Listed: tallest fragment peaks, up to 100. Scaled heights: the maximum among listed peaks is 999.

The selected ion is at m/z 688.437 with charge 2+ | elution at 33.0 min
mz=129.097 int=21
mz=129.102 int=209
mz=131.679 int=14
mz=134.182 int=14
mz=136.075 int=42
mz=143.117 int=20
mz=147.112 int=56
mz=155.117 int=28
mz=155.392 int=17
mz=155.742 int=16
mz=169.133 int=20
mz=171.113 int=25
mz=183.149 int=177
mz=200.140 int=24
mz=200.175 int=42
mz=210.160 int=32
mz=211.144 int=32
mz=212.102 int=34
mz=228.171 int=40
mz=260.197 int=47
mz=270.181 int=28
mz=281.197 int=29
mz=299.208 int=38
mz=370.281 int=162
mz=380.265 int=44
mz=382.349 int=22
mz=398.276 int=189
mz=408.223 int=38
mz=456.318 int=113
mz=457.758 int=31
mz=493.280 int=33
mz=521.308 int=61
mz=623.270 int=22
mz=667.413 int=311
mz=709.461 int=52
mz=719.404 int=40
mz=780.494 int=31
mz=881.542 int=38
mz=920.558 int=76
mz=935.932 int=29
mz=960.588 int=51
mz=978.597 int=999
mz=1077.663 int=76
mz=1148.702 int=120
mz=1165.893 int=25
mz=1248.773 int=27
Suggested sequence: KVAVPTIPNPVLK (prob. 99%)
Modifications: none | Molecular formula: C65H114N16O16 | Calculated monoisotopic mass: 1374.8599 Da | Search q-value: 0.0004 | From protein: SprB (sprB, A1E5U5) | Position in protein: 66-78 | Taxon: Flavobacterium johnsoniae | Precursor neutral mass: 1374.859 Da | Residues the ladder does not order: K1-V2, P8-N9, P10-V11
Annotated peaks:
- 978.597: y9
- 667.413: y6
- 129.102: y1-18
- 398.276: b4
- 370.281: a4
- 1148.702: y11
- 456.318: y4
- 920.558: b9
- 1077.663: y10
- 521.308: int PNPVL
- 147.112: y1
- 709.461: b7
- 960.588: y9-18
- 260.197: y2
- 380.265: b4-18
- 200.175: a2
- 228.171: b2
- 408.223: int PNPV
- 881.542: y8
- 299.208: b3
- 212.102: int PN
- 210.160: b2-18
- 211.144: b2-17
- 780.494: y7
- 281.197: b3-18
- 270.181: int VAV
- 171.113: int VA
- 143.117: int VA-28

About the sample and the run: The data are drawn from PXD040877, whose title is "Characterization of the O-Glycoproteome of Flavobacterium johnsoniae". Taxonomy: Flavobacterium johnsoniae UW101. The sample: strain: UW101; extract: SDS-PAGE gel bands, trypsin digest. enzyme=trypsin. The instrument was Orbitrap Fusion Lumos.